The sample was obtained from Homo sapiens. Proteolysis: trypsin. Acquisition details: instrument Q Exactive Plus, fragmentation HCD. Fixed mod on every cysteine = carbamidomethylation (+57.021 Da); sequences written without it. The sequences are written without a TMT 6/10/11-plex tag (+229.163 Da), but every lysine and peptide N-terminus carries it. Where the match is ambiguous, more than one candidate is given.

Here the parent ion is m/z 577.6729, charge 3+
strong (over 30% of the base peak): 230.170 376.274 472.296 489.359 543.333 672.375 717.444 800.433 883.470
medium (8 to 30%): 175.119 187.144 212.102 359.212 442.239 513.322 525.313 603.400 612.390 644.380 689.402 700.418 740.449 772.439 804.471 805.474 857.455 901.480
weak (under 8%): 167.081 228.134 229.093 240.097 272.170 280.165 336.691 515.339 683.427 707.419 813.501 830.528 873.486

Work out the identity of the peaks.
376.274: y1, 489.359: y2, 603.400: y3, 717.444: y4, 830.528: y5, 359.212: b1, 472.296: b2, 543.333: b3, 672.375: b4, 800.433: b5, 901.480: b6, 700.418: y4-NH3, 813.501: y5-NH3, 883.470: b6-H2O, 515.339: a3, 644.380: a4, 772.439: a5, 873.486: a6, 228.134: int(LN), 229.093: int(NN), 230.170: tag ion

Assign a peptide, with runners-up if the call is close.
ELAEQTLNNIK [confident, 99%]

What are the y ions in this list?
y1, y2, y3, y4 and y5.

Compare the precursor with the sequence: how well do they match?
From the calculated m/z, 577.6733, an error of -0.6 ppm follows.

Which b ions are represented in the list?
b1, b2, b3, b4, b5 and b6.